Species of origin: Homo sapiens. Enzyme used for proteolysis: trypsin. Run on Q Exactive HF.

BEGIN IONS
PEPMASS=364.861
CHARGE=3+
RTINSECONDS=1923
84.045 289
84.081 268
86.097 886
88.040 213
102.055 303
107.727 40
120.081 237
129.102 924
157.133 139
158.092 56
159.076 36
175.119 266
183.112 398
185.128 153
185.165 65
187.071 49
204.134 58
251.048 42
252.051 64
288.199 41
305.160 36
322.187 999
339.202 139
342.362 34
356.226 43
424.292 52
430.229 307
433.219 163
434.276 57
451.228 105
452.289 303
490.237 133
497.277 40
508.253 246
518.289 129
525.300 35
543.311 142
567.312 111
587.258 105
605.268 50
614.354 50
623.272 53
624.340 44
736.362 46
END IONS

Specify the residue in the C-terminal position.
R, arginine.

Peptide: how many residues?
It has 9 residues.

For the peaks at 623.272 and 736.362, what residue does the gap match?
Taking the difference yields 113.090, in agreement with leucine or isoleucine (L/I), residue mass 113.084.

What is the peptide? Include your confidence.
EVKIDGQ[Deamidated]FR
Posterior probability: 99%
Other possibilities: none

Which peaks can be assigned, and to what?
175.119 = y1, 322.187 = y2, 451.228 = y3, 508.253 = y4, 623.272 = y5, 736.362 = y6, 158.092 = y1-NH3, 305.160 = y2-NH3, 433.219 = y3-H2O, 490.237 = y4-H2O, 605.268 = y5-H2O, 339.202 = b3-H2O, 452.289 = b4-H2O, 567.312 = b5-H2O, 624.340 = b6-H2O, 102.055 = a1, 159.076 = internal GQ[Deamidated]-CO, 187.071 = internal GQ[Deamidated], 84.045 = immonium E-H2O, 84.081 = immonium K-NH3, 86.097 = immonium L/I, 88.040 = immonium D, 120.081 = immonium F

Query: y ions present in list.
y1, y2, y3, y4, y5 and y6.

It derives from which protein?
Apolipoprotein B-100 (APOB, P04114), residues 1483 to 1491.

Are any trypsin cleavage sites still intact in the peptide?
n = 1; after K3.

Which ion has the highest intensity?
What appears at m/z 322.187 is y2, namely the last 2 residues (FR), charge 1+.